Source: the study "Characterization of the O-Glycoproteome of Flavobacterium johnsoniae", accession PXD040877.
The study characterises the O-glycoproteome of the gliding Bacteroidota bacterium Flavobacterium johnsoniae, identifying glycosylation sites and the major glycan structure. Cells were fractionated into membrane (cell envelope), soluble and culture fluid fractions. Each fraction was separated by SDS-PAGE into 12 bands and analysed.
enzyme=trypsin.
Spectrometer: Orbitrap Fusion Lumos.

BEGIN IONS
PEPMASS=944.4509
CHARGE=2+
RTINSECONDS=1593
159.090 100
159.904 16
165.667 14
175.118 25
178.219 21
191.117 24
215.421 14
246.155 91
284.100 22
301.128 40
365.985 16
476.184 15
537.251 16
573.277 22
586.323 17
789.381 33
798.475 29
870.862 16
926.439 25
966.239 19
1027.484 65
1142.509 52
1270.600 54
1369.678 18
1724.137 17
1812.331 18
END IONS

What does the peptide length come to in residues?
A total of 16 residues.

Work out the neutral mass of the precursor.
1886.887 Da, from (m/z − 1.00728) × 2.

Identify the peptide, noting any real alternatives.
AFWNVKDTHNLNSDAR
Confidence: confident

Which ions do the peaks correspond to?
y_1: 175.12
y_2: 246.16
y_7: 789.38
y_8: 926.44
y_9: 1027.48
y_10: 1142.51
y_11: 1270.60
y_12: 1369.68
a_2: 191.12
WN internal: 301.13
Imm-W: 159.09